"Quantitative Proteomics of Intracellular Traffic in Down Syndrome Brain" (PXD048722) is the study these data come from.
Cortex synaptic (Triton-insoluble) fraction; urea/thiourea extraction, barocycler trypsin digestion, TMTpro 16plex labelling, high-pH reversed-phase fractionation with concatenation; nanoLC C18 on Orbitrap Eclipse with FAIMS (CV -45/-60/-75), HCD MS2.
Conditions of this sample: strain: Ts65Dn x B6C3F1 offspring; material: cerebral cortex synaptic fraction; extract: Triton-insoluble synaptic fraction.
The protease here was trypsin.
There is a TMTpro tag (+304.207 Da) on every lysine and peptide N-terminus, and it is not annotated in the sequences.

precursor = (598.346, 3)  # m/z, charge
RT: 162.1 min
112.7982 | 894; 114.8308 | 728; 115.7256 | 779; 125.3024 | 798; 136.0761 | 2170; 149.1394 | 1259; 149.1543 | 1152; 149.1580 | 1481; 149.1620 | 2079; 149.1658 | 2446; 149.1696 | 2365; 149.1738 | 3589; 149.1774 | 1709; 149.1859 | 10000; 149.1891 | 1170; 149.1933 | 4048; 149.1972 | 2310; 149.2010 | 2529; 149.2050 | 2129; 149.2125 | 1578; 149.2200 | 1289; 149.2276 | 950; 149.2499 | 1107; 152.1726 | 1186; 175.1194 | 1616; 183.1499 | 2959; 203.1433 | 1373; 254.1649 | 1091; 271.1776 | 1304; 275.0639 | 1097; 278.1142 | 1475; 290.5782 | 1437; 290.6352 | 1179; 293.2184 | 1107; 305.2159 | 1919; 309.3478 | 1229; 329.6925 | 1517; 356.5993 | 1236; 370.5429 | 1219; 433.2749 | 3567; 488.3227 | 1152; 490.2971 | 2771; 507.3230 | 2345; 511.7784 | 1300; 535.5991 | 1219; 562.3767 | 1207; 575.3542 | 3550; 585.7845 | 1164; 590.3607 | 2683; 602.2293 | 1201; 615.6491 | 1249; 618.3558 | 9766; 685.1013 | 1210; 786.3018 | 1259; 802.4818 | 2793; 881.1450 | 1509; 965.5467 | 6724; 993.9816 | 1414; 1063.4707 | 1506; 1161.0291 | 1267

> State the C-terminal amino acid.
R = arginine.

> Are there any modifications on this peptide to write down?
No modification to report.

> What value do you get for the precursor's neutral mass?
Taking the proton mass 1.00728 off the m/z and then multiplying by 3 gives 1792.016 Da.

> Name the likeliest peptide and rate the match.
QGQPIYNISSLLR - 0.99

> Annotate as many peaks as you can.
{"imm Y": 136.0761, "y1": 175.1194, "y2-NH3": 271.1776, "whole tag": 305.2159, "b1": 433.2749, "y4": 488.3227, "b2": 490.2971, "y5": 575.3542, "a3": 590.3607, "b3": 618.3558, "y7": 802.4818, "y8": 965.5467}

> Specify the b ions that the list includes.
b1, b2 and b3.

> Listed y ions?
y1, y4, y5, y7 and y8.

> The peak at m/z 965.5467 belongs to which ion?
m/z: 965.5467 | Ion: y8 | Description: the last 8 residues (YNISSLLR), charge 1+

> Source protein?
Syntaphilin (Snph, Q80U23), residues 452 to 464.